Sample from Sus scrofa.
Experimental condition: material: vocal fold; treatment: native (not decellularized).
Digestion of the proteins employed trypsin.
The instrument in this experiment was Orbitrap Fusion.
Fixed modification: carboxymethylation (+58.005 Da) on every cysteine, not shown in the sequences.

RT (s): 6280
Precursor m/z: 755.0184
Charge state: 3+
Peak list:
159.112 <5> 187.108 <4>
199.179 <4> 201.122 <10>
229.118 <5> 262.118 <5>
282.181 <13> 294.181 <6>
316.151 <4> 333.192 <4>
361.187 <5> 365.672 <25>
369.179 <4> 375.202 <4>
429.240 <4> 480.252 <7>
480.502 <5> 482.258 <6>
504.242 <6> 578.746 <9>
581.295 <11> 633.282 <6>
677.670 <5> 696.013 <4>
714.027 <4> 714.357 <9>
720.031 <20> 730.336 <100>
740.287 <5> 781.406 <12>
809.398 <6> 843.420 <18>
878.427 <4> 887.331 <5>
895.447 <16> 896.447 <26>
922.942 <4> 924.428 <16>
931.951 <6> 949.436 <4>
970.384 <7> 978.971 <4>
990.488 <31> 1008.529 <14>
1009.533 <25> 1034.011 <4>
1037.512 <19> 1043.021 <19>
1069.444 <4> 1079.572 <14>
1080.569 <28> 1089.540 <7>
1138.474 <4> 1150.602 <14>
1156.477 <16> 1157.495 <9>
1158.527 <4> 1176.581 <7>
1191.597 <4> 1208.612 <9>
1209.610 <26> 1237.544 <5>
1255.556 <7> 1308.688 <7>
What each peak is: 365.672 [y6^2]; 375.202 [y3]; 504.242 [y4]; 633.282 [y5]; 730.336 [y6]; 843.420 [y7]; 887.331 [b8]; 970.384 [b9-H2O]; 990.488 [y8]; 1069.444 [b10-H2O]; 1156.477 [b11-H2O]; 1176.581 [y10]; 1255.556 [b12-H2O]
Sequence: YGSETSDFTVSVFIPEEEAR
Estimated confidence: 99%
Chemical formula: C100H147N23O37
Calculated mass: 2262.0328 Da
Explained intensity: 33%
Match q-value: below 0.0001
Observed mass: 2262.033 Da
Stretches of unproven order: Y1-F8, T9-V10, S11-V12, E18-R20
Another precursor seems to contribute: GGFVLLDGETFEVK, 2+, precursor 755.89. Ions: 262.118 [b3]; 361.187 [b4]; 809.398 [y7]; 924.428 [y8]; 1037.512 [y9]; 1150.602 [y10]